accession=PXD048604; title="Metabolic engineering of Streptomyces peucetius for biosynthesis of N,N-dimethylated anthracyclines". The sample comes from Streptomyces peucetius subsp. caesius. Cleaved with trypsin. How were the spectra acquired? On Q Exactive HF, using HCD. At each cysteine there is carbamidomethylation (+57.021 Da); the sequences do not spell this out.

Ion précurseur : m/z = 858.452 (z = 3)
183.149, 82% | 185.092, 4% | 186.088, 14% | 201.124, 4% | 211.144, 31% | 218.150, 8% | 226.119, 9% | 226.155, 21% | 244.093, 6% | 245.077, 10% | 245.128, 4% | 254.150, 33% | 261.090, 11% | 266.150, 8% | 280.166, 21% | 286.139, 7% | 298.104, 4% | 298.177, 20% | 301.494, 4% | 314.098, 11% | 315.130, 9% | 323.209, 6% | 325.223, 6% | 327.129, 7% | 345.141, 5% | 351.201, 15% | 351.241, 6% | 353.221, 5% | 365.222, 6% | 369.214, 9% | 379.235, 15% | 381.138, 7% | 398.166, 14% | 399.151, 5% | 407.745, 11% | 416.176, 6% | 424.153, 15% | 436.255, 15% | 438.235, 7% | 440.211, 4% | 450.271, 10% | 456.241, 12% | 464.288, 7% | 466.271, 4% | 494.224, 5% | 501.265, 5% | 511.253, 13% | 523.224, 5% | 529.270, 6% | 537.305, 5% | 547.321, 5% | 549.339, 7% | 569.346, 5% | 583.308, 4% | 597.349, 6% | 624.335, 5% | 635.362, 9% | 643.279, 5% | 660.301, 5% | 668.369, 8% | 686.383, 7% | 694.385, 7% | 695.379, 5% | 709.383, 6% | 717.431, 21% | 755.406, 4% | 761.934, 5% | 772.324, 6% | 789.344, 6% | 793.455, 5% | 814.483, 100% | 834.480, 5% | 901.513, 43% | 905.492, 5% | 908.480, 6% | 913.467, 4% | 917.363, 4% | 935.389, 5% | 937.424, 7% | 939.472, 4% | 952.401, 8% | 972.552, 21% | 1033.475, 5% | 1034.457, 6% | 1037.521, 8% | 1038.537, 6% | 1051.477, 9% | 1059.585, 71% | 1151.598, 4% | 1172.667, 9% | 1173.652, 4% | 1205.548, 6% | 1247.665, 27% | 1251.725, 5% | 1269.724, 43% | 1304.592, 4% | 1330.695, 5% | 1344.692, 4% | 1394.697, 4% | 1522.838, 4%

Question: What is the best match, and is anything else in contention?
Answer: ANETIMEYVPGVPISASPPAIAFAK [0.99]

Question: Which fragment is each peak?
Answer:
m/z 183.149: internal-PI-CO
m/z 185.092: internal-SP
m/z 186.088: b2
m/z 201.124: y2-NH3
m/z 211.144: internal-PI
m/z 218.150: y2
m/z 244.093: internal-NE
m/z 254.150: internal-VPG
m/z 261.090: internal-ME
m/z 266.150: internal-PPA
m/z 280.166: internal-PIS-H2O
m/z 298.104: b3-NH3
m/z 298.177: internal-PIS
m/z 315.130: b3
m/z 327.129: internal-NET-H2O
m/z 345.141: internal-NET
m/z 351.201: internal-PGVP
m/z 353.221: internal-VPGV
m/z 365.222: y3
m/z 369.214: internal-PISA
m/z 379.235: internal-PPAI
m/z 398.166: b4-H2O
m/z 399.151: b4-NH3
m/z 407.745: y8²⁺
m/z 416.176: b4
m/z 424.153: internal-MEY
m/z 436.255: y4
m/z 450.271: internal-PPAIA
m/z 464.288: internal-PGVPI
m/z 511.253: b5-H2O
m/z 523.224: internal-MEYV
m/z 549.339: y5
m/z 635.362: y13²⁺
m/z 643.279: b6-NH3
m/z 660.301: b6
m/z 717.431: y7
m/z 761.934: y16²⁺
m/z 772.324: b7-NH3
m/z 789.344: b7
m/z 814.483: y8
m/z 901.513: y9
m/z 935.389: b8-NH3
m/z 952.401: b8
m/z 972.552: y10
m/z 1033.475: b9-H2O
m/z 1034.457: b9-NH3
m/z 1051.477: b9
m/z 1059.585: y11
m/z 1172.667: y12
m/z 1205.548: b11
m/z 1269.724: y13
Another precursor seems to contribute: AVDESIPQPERDVDKPFLM[Oxidation]PIEDVFTITGR/4 at m/z 858.44, with b3 286.139, y5 547.321, y6 694.385, y7 793.455, y8 908.480, y9 1037.521, y11 1247.665, y12 1394.697